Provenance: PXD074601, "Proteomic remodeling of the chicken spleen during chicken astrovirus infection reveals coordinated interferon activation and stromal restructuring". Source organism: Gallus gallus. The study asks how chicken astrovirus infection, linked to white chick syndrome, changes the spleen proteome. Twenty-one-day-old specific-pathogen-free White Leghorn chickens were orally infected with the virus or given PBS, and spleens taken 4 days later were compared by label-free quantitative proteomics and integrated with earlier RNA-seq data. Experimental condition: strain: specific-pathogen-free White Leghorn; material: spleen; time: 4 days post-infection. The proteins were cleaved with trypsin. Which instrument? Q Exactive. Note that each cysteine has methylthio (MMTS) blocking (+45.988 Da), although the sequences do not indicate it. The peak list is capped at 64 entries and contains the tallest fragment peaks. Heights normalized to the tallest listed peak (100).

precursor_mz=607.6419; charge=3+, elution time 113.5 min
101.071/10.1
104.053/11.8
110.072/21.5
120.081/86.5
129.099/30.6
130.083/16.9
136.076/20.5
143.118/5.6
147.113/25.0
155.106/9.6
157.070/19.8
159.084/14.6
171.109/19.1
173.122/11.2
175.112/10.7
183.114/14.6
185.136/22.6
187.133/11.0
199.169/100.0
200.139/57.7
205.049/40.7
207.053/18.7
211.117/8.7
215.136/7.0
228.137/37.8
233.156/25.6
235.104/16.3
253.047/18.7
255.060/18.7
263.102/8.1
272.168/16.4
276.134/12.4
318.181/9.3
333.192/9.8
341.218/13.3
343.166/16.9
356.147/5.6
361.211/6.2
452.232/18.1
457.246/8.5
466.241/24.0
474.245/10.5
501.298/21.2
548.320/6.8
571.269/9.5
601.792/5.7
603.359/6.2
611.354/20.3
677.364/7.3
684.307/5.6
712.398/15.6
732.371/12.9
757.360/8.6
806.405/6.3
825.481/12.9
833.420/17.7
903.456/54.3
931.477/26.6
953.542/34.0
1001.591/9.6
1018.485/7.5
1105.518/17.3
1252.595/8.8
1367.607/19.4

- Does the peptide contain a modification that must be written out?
  No, nothing to report.

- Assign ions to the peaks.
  [(120.081, "immonium F"), (903.456, "y7"), (147.113, "y1"), (1367.607, "y11"), (452.232, "y7²⁺"), (1105.518, "y9"), (341.218, "b3"), (333.192, "y2"), (571.269, "int(PEESK)"), (1252.595, "y10"), (1018.485, "y8"), (677.364, "y5"), (548.320, "y4"), (806.405, "y6"), (684.307, "y11²⁺"), (356.147, "int(PEE)")]

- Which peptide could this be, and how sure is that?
  1) LINIDFSDPEESKWK [high, 98%]
Likely also present: LFGALTPLEPR/2 at m/z 607.35, with b3 318.181, y5 611.354, y6 712.398, y7 825.481, y9 953.542